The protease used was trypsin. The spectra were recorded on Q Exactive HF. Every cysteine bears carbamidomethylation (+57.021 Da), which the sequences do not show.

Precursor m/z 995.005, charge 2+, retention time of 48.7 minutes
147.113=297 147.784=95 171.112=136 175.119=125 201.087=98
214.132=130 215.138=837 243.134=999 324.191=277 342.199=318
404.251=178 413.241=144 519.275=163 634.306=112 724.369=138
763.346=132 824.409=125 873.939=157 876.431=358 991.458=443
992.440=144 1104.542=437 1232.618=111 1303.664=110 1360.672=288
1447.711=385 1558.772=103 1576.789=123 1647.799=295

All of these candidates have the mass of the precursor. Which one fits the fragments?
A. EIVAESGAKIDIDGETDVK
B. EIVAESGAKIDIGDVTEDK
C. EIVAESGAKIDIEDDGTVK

Answer: C (EIVAESGAKIDIEDDGTVK). How many b and y ions does each candidate match? 17 for A, 17 for B and 20 for C.

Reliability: 0.99
Explained peaks:
y1 147.11
int. VA 171.11
int. AE 201.09
a2 215.14
b2 243.13
b3-18 324.19
b3 342.20
y4 404.25
b4 413.24
y5 519.28
y6 634.31
y14^2 724.37
y7 763.35
y16^2 824.41
y17^2 873.94
y8 876.43
y9 991.46
y10 1104.54
y11 1232.62
y12 1303.66
y13 1360.67
y14 1447.71
y15-18 1558.77
y15 1576.79
y16 1647.80